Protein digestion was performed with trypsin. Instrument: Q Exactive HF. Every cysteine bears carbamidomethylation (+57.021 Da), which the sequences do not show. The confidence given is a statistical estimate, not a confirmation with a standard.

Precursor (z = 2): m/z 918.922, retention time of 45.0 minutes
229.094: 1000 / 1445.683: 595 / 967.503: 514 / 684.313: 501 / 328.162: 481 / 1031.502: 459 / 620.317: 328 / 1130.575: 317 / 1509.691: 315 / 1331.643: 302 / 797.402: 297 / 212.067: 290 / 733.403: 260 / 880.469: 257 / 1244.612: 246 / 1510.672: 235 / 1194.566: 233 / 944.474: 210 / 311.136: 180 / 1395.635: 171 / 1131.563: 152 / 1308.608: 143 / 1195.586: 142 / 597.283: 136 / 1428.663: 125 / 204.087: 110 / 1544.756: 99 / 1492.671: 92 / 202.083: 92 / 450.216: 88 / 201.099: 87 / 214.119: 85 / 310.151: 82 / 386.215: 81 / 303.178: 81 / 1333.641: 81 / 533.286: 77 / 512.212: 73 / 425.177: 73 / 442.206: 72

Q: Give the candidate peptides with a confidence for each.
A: NNVNSNYSFLSFM(ox)QR
How sure: 99%

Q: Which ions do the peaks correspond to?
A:
  303.178 y2
  450.216 y3
  597.283 y4
  684.313 y5
  797.402 y6
  944.474 y7
  1031.502 y8
  1194.566 y9
  1308.608 y10
  1395.635 y11
  1509.691 y12
  229.094 b2
  328.162 b3
  442.206 b4
  386.215 y3-CH4SO
  533.286 y4-CH4SO
  620.317 y5-CH4SO
  733.403 y6-CH4SO
  880.469 y7-CH4SO
  967.503 y8-CH4SO
  1244.612 y10-CH4SO
  1331.643 y11-CH4SO
  1445.683 y12-CH4SO
  1492.671 y12-NH3
  1544.756 y13-CH4SO
  212.067 b2-NH3
  310.151 b3-H2O
  311.136 b3-NH3
  425.177 b4-NH3
  512.212 b5-NH3
  201.099 a2
  202.083 internal NS
  214.119 internal NV

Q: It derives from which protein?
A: apyrase (Apl, A0A3G1T1Q5), residues 376 to 390; number of other genes with the same peptide: 1.